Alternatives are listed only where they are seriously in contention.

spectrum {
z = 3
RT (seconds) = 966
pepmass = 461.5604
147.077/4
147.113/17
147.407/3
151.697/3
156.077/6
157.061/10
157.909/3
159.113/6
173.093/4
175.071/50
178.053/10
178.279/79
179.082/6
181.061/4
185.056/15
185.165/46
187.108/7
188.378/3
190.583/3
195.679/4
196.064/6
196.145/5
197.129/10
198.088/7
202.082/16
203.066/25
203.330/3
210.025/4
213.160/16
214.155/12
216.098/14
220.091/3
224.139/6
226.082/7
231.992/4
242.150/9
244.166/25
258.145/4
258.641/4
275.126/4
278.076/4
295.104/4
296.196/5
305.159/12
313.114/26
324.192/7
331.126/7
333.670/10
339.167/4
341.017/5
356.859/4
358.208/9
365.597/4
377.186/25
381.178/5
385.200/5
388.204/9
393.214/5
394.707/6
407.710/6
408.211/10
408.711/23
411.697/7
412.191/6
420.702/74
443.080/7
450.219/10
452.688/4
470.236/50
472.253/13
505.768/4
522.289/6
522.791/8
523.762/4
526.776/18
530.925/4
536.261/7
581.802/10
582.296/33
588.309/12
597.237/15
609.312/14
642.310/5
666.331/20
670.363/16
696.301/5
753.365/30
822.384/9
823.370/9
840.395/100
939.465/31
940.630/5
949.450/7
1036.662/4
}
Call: DSQLVSSGHNNPK (firm, 99%)
Modified residues: none; Formula: C56H91N19O22; Share of listed intensity explained: 63%; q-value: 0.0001; Source protein: AF4/FMR2 family member 3 (AFF3, P51826); Taxon: Homo sapiens
Fragment matches:
147.113 y1
159.113 int(VS-CO)
175.071 a2
185.056 b2-H2O
185.165 int(LV-CO)
187.108 int(VS)
198.088 int(SQ-H2O)
203.066 b2
213.160 int(LV)
214.155 int(QL-CO)
216.098 int(SQ)
242.150 int(QL)
244.166 y2
305.159 y5(2+)
313.114 b3-H2O
331.126 b3
333.670 y6(2+)
358.208 y3
377.186 y7(2+)
411.697 y8-H2O(2+)
412.191 y8-NH3(2+)
420.702 y8(2+)
470.236 y9(2+)
472.253 y4
526.776 y10(2+)
581.802 y11-H2O(2+)
582.296 y11-NH3(2+)
609.312 y5
666.331 y6
753.365 y7
822.384 y8-H2O
823.370 y8-NH3
840.395 y8
939.465 y9

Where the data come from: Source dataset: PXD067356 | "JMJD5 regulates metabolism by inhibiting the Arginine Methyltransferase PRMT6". The study's record names Homo sapiens and Mus musculus. Cleaved with trypsin. Acquisition details: instrument Orbitrap Fusion Lumos, fragmentation HCD.